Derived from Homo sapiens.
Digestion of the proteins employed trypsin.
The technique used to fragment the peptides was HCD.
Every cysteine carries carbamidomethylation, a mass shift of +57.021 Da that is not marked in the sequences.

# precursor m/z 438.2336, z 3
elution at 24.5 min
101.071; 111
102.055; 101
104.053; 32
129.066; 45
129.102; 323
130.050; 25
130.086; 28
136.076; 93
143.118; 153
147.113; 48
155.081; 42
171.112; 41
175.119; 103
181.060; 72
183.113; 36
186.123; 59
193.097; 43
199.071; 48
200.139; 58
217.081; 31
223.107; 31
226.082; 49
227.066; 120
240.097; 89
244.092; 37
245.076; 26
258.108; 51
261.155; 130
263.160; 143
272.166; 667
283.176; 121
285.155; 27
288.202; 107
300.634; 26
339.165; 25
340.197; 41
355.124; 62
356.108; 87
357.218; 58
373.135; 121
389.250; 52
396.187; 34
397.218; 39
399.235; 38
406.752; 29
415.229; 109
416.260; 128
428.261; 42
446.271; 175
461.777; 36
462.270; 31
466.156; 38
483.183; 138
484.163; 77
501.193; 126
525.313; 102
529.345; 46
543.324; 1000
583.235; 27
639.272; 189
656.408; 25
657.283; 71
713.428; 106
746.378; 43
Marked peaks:
* 147.113 = y1 +K
* 261.155 = y3 +GG
* 389.250 = y4 +K
* 446.271 = y5 +G
* 543.324 = y6 +P
* 272.166 = y6^2+
* 656.408 = y7 +L
* 713.428 = y8 +G
* 357.218 = y8^2+
* 406.752 = y9^2+ +V
* 244.092 = b2 +QD
* 373.135 = b3 +E
* 501.193 = b4 +Q
* 657.283 = b6 +VG
* 129.102 = y1-18
* 130.086 = y1-17
* 186.123 = y2-18
* 462.270 = y10-17^2+
* 226.082 = b2-18
* 227.066 = b2-17
* 355.124 = b3-18
* 356.108 = b3-17
* 483.183 = b4-18
* 484.163 = b4-17
* 583.235 = b5-17
* 639.272 = b6-18
* 101.071 = a1
* 143.118 = int(GL-28)
* 155.081 = int(PG)
* 171.112 = int(GL)
* 217.081 = int(DE-28)
* 240.097 = int(EQ-18)
* 245.076 = int(DE)
* 258.108 = int(EQ)
* 283.176 = int(PGK)
* 285.155 = int(QVG)
* 340.197 = int(PGKG)
* 397.218 = int(PGKGG)
* 102.055 = Imm-E
Proposed peptide: QDEQVGLPGKGGK, high, 99%
Mods: none
Elemental formula: C55H93N17O20
Monoisotopic mass: 1311.6783 Da
Mass error: +0.5 ppm
Matched intensity: 76%
Backbone bonds with an ion: 10 of 12
From protein: DNA topoisomerase 2-alpha (TOP2A, P11388)
Residues: 1187-1199
Measured neutral mass: 1311.679 Da
Order not shown by the fragments: Q1-D2